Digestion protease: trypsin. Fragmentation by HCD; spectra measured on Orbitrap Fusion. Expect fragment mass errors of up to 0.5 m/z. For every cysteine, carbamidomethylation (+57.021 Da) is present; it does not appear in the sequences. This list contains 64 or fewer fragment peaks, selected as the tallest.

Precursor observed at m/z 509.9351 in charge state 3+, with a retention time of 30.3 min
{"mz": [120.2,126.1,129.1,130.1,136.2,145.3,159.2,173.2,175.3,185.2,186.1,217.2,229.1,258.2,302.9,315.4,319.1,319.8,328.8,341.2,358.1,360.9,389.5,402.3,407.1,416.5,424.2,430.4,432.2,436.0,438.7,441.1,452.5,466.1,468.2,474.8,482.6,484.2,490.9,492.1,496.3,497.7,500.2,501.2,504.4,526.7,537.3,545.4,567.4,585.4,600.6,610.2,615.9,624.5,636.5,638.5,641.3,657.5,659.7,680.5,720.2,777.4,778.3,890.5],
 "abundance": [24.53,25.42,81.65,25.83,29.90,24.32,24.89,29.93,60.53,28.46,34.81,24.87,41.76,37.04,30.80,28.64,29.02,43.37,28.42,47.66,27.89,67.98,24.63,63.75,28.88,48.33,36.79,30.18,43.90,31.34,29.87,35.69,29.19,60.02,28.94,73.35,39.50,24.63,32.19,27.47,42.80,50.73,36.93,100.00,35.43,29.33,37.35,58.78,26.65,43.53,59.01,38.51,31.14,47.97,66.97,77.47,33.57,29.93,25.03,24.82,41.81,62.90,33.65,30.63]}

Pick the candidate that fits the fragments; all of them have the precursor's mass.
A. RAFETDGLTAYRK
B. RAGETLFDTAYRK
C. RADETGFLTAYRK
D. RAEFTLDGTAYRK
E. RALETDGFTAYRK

Answer: A
A count of matched b and y ions gives 12 for A, 8 for B, 10 for C, 8 for D and 8 for E.

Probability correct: 0.99
Annotated peaks: 120.2 [imm(F)] | 129.1 [a1 or y1-18] | 136.2 [imm(Y)] | 358.1 [b3-17] | 360.9 [b6(2+)] | 389.5 [b7(2+)] | 466.1 [y3] | 496.3 [b9(2+)] | 537.3 [y4] | 638.5 [y5] | 720.2 [b6] | 777.4 [b7] | 778.3 [b7 iso1] | 890.5 [b8]